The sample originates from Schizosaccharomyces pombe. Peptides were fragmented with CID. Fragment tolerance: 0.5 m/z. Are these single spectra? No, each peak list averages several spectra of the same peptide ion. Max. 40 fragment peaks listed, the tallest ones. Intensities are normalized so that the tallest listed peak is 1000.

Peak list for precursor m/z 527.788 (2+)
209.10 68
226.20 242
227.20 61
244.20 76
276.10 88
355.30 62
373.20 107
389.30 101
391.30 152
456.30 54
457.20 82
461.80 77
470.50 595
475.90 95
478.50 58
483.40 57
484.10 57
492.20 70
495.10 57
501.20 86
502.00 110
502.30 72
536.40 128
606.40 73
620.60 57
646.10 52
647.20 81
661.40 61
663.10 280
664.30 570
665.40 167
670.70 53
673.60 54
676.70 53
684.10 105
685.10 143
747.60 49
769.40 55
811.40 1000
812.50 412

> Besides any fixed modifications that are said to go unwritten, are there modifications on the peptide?
No, none.

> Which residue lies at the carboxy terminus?
Arginine [R].

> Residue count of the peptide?
Peptide length = 8 residues.

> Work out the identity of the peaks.
y2 +TR 276.10, y3 +L 389.30, y4 +F 536.40, y5 +Q 664.30, y6 +F 811.40, y7++ +K 470.50, b2 +DK 244.20, b3 +F 391.30, b2-H2O 226.20, b3-H2O 373.20, b4-H2O 501.20, y5 M+1 665.40, y6 M+1 812.50

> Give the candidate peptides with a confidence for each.
DKFQFLTR
Probability correct: 99%